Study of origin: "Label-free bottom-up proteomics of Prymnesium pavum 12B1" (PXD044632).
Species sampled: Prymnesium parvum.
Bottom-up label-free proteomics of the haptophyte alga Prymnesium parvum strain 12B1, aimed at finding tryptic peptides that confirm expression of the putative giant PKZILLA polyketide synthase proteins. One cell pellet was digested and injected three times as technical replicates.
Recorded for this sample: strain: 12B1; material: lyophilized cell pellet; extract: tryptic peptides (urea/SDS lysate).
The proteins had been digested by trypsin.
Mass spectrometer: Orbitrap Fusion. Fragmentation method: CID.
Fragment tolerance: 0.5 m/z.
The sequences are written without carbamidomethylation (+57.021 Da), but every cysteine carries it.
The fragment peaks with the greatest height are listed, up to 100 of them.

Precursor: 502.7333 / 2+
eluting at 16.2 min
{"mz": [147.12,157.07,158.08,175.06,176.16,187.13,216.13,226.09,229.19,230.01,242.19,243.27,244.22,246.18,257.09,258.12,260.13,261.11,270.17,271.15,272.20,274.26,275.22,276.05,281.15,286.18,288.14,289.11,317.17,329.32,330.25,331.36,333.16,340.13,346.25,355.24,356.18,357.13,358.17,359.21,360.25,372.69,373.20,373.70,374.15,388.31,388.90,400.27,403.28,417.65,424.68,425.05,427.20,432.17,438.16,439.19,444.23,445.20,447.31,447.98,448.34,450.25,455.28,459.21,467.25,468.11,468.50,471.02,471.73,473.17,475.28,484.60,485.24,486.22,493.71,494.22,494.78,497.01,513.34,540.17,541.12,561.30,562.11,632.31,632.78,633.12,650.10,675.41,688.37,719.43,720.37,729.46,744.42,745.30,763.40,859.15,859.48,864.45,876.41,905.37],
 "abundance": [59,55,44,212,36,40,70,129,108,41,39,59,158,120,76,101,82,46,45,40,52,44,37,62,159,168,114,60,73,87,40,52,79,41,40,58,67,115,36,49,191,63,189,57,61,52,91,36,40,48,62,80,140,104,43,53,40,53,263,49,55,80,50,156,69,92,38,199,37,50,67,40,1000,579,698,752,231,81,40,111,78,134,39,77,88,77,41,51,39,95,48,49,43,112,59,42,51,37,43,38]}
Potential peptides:
#1 VGESAEDAAR 0.99
Formula: C39H65N13O18 | Monoisotopic mass: 1003.4571 Da | Mass error: -5.0 ppm | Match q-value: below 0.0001 | Observed mass: 1003.452 Da
Fragment ions: 157.07 -> b(2)+; 175.06 -> y(1)+; 229.19 -> y(2)-NH3+; 246.18 -> y(2)+; 258.12 -> a(3)+; 281.15 -> y(5)++; 286.18 -> b(3)+; 355.24 -> b(4)-H2O+; 360.25 -> y(7)++; 373.20 -> b(4)+; 432.17 -> y(4)+; 444.23 -> b(5)+; 494.22 -> prec-H2O++; 561.30 -> y(5)+; 562.11 -> y(5)+ M+1; 632.31 -> y(6)+; 688.37 -> b(7)+; 719.43 -> y(7)+; 720.37 -> y(7)+ M+1; 905.37 -> y(9)+